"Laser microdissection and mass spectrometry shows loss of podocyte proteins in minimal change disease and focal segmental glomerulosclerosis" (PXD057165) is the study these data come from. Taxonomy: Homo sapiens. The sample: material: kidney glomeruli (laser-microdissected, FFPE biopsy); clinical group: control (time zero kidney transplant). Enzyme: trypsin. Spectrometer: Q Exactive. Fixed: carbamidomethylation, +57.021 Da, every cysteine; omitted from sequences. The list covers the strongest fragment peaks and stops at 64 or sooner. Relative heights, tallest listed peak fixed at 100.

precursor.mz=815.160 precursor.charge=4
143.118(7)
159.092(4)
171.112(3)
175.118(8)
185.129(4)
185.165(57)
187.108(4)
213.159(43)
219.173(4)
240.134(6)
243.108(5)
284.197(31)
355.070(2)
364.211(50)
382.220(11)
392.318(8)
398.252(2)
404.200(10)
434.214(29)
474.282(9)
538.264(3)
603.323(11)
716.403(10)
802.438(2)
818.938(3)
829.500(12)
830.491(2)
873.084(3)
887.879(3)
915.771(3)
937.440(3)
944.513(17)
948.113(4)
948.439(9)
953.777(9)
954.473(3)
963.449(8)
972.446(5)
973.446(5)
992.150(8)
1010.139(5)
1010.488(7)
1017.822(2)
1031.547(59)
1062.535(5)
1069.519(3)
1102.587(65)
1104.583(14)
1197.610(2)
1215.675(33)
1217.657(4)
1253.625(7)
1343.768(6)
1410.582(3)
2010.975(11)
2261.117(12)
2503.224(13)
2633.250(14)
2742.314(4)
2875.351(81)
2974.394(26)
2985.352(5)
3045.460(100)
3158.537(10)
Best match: VLAVNQENEHLMEDYEKLASDLLEWIR, probability 99%
Modified residues: none
Formula: C144H225N37O47S
Intensity explained: 72%
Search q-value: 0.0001
From protein: Alpha-actinin-4 (ACTN4, O43707)
Residues: 284-310
Taxon: Homo sapiens
Neutral mass: 3256.611 Da
Explained peaks: 143.118 = internal AV-CO, 159.092 = imm. W, 171.112 = internal AV, 175.118 = y1, 185.129 = internal LA, 185.165 = a2, 213.159 = b2, 243.108 = internal NQ, 284.197 = b3, 474.282 = y3, 603.323 = y4, 716.403 = y5, 829.500 = y6, 944.513 = y7, 992.150 = y24^3, 1031.547 = y8, 1062.535 = y17^2, 1069.519 = b18-H2O^2, 1102.587 = y9, 1215.675 = y10, 1343.768 = y11, 2010.975 = y16, 2261.117 = y18, 2633.250 = y21, 2875.351 = y23, 2974.394 = y24, 3045.460 = y25, 3158.537 = y26